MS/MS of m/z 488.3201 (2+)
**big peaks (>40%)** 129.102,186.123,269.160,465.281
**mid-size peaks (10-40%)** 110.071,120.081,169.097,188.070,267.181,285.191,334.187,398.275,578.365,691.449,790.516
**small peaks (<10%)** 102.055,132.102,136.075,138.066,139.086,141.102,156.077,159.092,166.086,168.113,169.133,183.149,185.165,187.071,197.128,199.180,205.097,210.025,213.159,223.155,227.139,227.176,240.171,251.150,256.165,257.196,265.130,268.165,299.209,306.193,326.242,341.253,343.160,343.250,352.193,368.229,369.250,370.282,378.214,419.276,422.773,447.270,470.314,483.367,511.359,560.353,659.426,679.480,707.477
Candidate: GKVLIPVHL
Confidence: 99%
Modifications: none
Chemical formula: C47H82N12O10
Theoretical neutral mass: 974.6277 Da
Precursor error: -2.1 ppm
Share of listed intensity explained: 69%
Cleavages seen: 7 of 8
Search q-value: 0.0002
Protein match: Protein FAM210A (FAM210A, Q96ND0)
Residues: 134-142
Stretches of unproven order: G1-K2
Fragment annotation:
132.102 → y1
269.160 → y2
368.229 → y3
465.281 → y4
578.365 → y5
691.449 → y6
790.516 → y7
186.123 → b2
285.191 → b3
398.275 → b4
511.359 → b5
707.477 → b7
422.773 → b8^2
251.150 → y2-18
447.270 → y4-18
168.113 → b2-18
169.097 → b2-17
267.181 → b3-18
268.165 → b3-17
257.196 → a3
370.282 → a4
483.367 → a5
679.480 → a7
169.133 → internal PV-28
185.165 → internal VL-28
197.128 → internal PV
199.180 → internal LI-28
213.159 → internal VL
227.176 → internal LI
326.242 → internal VLI
334.187 → internal PVH
341.253 → internal KVL
110.071 → H immonium

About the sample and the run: The biological source of the sample is Homo sapiens. Sample details: material: prefrontal cortex, sarkosyl-insoluble filament extract; clinical group: FTLD-TDP type C; extract: sarkosyl-insoluble, chymotrypsin digest; fraction: 1. Proteolysis was carried out with chymotrypsin. Mass spectrometer: Q Exactive Plus. Fragmentation method: HCD.